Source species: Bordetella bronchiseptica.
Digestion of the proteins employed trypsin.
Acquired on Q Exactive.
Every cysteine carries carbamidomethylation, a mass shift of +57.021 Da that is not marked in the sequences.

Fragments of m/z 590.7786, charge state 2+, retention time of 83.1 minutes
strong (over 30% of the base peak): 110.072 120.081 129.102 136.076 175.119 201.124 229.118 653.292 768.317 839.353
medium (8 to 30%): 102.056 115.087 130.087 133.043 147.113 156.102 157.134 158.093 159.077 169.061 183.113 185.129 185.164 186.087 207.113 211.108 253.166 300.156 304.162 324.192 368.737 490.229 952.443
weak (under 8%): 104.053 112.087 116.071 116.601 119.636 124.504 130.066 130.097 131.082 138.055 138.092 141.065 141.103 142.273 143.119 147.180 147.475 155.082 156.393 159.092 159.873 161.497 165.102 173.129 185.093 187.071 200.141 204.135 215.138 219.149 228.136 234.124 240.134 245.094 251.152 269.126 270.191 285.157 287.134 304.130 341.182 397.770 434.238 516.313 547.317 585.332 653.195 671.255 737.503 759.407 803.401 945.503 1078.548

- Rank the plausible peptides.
  1) EVIADYGEER: 0.99

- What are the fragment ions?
  m/z 102.056: a1
m/z 112.087: Imm-R-NH3
m/z 136.076: Imm-Y
m/z 157.134: int(IA-CO)
m/z 158.093: y1-NH3
m/z 159.077: int(AD-CO)
m/z 175.119: y1
m/z 185.129: int(IA)
m/z 187.071: int(AD)
m/z 201.124: a2
m/z 211.108: b2-H2O
m/z 229.118: b2
m/z 287.134: y2-NH3
m/z 300.156: int(IAD)
m/z 304.162: y2
m/z 324.192: b3-H2O
m/z 490.229: y4
m/z 653.292: y5
m/z 768.317: y6
m/z 839.353: y7
m/z 952.443: y8

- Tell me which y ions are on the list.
  y1, y2, y4, y5, y6, y7 and y8.